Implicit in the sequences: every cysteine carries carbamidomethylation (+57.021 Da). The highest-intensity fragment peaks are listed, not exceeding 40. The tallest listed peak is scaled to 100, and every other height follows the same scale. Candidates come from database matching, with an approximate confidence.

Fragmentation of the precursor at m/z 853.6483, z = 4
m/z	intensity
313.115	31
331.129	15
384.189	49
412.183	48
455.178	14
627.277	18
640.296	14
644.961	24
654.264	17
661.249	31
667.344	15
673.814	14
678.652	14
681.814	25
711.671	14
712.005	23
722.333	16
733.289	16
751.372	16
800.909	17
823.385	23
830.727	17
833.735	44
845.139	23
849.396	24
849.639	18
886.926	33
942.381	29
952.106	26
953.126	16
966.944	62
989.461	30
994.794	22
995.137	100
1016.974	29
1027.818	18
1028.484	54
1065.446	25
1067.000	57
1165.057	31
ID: ESNVQEVHCPVTVCGDVHGQFHDLMELFK, probability 90%
Modified residues: only the fixed ones
Monoisotopic mass: 3410.5482 Da
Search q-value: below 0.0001
Neutral mass: 3410.564 Da
Stretches of unproven order: E1-N3, E6-C9, P10-V11, T12-V13, G15-D16, H18-L24, M25-K29
Peak assignments: b3-H2O+ = 313.115, b3+ = 331.129, b4-H2O+ = 412.183, b11++ = 640.296, y16+++ = 644.961, y5+ = 667.344, b12-H2O++ = 681.814, y18+++ = 711.671, y18+++ isotope = 712.005, y12++ = 751.372, y13++ = 800.909, parent-NH3++++ = 849.396, parent-NH3++++ isotope = 849.639, y15++ = 886.926, y24+++ = 952.106, y16++ = 966.944, y25+++ = 994.794, y26+++ = 1027.818, b9-H2O+ = 1065.446, y18++ = 1067.000, y20++ = 1165.057

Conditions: The sample was taken from Adineta vaga. Sample conditions: material: whole animal soluble protein extract. Protease for the digest: trypsin. The data come from timsTOF Pro.